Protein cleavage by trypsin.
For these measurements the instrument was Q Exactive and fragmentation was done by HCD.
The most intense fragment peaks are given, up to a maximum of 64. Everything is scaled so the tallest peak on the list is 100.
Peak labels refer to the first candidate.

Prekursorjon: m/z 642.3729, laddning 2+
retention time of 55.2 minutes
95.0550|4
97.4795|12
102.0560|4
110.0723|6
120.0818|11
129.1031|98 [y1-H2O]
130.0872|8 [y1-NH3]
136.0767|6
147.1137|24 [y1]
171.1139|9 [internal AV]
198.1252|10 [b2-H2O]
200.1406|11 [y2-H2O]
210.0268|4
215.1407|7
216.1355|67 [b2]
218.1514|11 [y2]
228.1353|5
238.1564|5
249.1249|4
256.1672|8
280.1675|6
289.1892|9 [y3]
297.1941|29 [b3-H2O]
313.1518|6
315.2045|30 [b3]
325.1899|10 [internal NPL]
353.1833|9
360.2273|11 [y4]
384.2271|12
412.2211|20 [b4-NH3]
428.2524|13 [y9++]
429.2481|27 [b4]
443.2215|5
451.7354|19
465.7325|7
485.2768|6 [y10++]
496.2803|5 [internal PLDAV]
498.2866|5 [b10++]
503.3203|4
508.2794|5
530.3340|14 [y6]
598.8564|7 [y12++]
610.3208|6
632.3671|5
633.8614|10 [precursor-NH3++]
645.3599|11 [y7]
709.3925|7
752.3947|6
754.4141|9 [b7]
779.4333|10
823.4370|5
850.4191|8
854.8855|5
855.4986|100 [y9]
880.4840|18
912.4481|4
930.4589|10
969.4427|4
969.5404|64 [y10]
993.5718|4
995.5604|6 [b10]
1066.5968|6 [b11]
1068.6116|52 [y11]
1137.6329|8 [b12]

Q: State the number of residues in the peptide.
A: Residue count: 13.

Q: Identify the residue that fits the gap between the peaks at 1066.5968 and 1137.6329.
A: Measured gap 71.0361 versus residue mass 71.0371: a match to alanine (A).

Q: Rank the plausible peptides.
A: {"SKVNPLDAVAAAK": "99%"}

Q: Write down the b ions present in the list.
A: b2, b3, b4, b7, b10, b11 and b12.

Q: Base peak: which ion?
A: m/z 855.4986 is y9: the last 9 residues (PLDAVAAAK), charge 1+.